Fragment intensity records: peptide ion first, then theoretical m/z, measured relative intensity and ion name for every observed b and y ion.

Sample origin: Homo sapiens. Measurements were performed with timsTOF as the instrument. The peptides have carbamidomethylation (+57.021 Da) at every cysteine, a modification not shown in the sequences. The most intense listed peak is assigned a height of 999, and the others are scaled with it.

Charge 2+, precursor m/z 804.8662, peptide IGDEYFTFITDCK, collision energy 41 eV
286.140 590 b3
307.143 785 y2
415.182 668 b4
422.170 487 y3
523.218 532 y4
578.246 603 b5
636.302 376 y5
725.314 298 b6
783.371 999 y6
826.362 383 b7
884.418 753 y7
973.430 383 b8
1031.487 837 y8
1086.514 311 b9
1187.562 208 b10
1194.550 260 y9
1323.593 162 y10
1438.620 383 y11
1495.641 616 y12

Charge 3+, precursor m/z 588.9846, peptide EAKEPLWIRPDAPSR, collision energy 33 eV
329.182 265 b3
430.241 933 y4
458.225 813 b4
605.838 632 y10++
642.321 734 y6
654.365 860 y11++
668.356 782 b11++
718.886 999 y12++
782.933 463 y13++
798.422 421 y7
818.452 126 y14++
854.441 331 b7
911.506 313 y8
967.525 325 b8

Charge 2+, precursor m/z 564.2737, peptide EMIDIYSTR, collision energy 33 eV
261.090 102 b2
363.199 231 y3
374.174 85 b3
489.201 62 b4
526.262 611 y4
602.285 38 b5
639.346 524 y5
754.373 999 y6
765.349 54 b6
867.457 430 y7
998.498 62 y8

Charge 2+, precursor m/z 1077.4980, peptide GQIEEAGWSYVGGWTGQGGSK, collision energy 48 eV
291.166 406 y3
299.171 378 b3
348.188 728 y4
428.214 372 b4
476.246 886 y5
533.268 683 y6
557.257 841 b5
628.294 942 b6
634.315 632 y7
685.315 339 b7
820.395 322 y8
871.394 406 b8
877.416 440 y9
934.438 999 y10
958.427 277 b9
1033.506 457 y11
1121.490 621 b10
1196.569 519 y12
1220.558 73 b11
1277.580 181 b12
1283.601 401 y13
1469.681 243 y14
1520.680 102 b14
1526.702 248 y15
1597.739 293 y16

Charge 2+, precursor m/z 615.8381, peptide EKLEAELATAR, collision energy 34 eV
246.156 332 y2
258.145 863 b2
347.204 339 y3
371.229 610 b3
418.241 173 y4
500.271 183 b4
531.325 521 y5
571.309 796 b5
660.367 816 y6
700.351 244 b6
731.405 959 y7
813.435 207 b7
860.447 898 y8
973.531 999 y9

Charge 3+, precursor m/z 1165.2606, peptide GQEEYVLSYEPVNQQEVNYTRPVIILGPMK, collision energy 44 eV
706.304 999 b6
819.388 825 b7
1069.484 314 b9
1148.628 999 y20++
1224.750 674 y11

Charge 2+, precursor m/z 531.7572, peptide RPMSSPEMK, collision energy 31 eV
278.153 287 y2
504.249 527 y4
559.266 681 b5
591.281 496 y5
678.313 651 y6
785.361 999 b7
916.402 511 b8